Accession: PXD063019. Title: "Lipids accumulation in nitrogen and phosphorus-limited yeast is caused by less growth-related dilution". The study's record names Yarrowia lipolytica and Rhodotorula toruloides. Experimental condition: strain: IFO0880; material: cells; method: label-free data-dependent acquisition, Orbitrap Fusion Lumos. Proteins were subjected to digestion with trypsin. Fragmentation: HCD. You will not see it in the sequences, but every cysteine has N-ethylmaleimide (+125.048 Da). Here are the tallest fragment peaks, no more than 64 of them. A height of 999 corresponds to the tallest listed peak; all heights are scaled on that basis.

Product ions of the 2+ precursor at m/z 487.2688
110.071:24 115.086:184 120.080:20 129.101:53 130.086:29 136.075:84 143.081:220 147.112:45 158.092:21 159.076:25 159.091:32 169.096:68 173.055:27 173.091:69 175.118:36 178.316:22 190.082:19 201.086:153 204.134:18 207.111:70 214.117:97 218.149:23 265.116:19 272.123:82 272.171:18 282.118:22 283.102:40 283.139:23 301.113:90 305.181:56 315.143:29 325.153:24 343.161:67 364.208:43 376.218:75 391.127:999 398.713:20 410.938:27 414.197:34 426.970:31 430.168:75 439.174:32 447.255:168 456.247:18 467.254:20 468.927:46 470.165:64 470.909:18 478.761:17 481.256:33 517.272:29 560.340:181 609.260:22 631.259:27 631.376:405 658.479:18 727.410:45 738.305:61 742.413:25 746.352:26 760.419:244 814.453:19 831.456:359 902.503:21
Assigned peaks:
a2: 115.086
y1-H2O: 129.101
y1-NH3: 130.086
b2: 143.081
y1: 147.112
int AS: 159.076
int AE-CO: 173.091
int AE: 201.086
b3: 214.117
y2: 218.149
int AAE: 272.123
y3: 305.181
b4-H2O: 325.153
b4: 343.161
y4: 376.218
b5: 414.197
y5: 447.255
y6: 560.340
y7: 631.376
y8-H2O: 742.413
y8: 760.419
y9: 831.456
Peptide call: AAAEAIAASAK
How sure: very strong, 99%
Modifications: none; Chemical formula: C41H72N12O15; Calculated mass: 972.5240 Da; Mass error: -1.0 ppm; Matched intensity: 52%; Backbone bonds with an ion: 9 of 10; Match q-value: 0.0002; Precursor neutral mass: 972.523 Da; Order taken from the database: none